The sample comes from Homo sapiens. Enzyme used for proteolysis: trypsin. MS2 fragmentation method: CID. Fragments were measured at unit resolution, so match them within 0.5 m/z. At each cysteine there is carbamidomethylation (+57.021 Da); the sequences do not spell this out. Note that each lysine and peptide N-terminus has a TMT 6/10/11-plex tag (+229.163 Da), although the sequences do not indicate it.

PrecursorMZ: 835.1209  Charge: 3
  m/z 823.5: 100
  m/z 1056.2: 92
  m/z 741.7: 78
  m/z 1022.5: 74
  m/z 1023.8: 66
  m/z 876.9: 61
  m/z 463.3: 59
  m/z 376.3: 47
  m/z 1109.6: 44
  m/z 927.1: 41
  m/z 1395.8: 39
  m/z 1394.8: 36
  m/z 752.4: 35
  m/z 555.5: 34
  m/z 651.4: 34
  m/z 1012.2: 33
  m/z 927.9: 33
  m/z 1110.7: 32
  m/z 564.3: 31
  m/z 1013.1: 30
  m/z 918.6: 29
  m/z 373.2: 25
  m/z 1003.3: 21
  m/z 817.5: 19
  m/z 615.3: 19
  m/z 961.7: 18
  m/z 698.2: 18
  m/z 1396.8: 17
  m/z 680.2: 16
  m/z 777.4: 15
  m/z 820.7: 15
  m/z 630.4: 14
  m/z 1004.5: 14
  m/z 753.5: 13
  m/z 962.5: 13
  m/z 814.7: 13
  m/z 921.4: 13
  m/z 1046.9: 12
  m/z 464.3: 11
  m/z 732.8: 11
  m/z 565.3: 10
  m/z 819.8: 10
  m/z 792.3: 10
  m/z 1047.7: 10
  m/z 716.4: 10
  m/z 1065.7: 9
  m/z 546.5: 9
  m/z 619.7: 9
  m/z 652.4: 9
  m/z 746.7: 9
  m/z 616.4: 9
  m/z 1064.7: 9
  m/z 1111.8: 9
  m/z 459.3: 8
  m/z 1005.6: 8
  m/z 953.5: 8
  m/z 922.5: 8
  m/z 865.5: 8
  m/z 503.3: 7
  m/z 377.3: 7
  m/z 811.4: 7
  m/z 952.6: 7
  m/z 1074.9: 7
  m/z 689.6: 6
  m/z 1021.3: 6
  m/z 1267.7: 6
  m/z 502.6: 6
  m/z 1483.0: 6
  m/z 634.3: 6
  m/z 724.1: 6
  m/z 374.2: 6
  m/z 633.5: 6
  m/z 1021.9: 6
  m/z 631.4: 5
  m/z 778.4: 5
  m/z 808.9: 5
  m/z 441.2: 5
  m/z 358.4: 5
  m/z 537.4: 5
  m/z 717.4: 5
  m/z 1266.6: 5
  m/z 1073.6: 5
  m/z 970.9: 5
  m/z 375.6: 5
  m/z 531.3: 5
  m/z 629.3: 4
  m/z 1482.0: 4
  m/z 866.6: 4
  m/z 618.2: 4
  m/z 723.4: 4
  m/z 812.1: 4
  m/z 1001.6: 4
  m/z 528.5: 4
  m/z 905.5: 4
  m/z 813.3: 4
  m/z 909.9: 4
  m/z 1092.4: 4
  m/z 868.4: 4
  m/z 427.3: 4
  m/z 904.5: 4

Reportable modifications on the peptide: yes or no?
No, none to report.

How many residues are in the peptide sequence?
Length: 19 residues.

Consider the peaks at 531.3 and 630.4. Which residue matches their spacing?
With a residue mass of 99.1, valine (V) matches the gap of 99.1.

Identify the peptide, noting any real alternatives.
1. SVDVFGSTPFQPFLTSTSK | 99%

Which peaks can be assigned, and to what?
376.3 (y1), 463.3 (y2), 564.3 (y3), 651.4 (y4), 752.4 (y5), 865.5 (y6), 1109.6 (y8), 555.5 (y8 2+), 619.7 (y9 2+), 1482.0 (y11), 741.7 (y11 2+), 792.3 (y12 2+), 531.3 (b3), 630.4 (b4), 777.4 (b5), 921.4 (b7), 1022.5 (b8), 1266.6 (b10), 1394.8 (b11), 698.2 (b11 2+), 746.7 (b12 2+), 819.8 (b13 2+), 876.9 (b14 2+), 927.1 (b15 2+), 1064.7 (b18 2+), 961.7 (b16-H2O 2+), 1012.2 (b17-H2O 2+), 503.3 (a3), 377.3 (y1 isotope), 464.3 (y2 isotope), 565.3 (y3 isotope), 631.4 (b4 isotope), 652.4 (y4 isotope), 753.5 (y5 isotope), 778.4 (b5 isotope), 866.6 (y6 isotope), 922.5 (b7 isotope), 1110.7 (y8 isotope), 1395.8 (b11 isotope)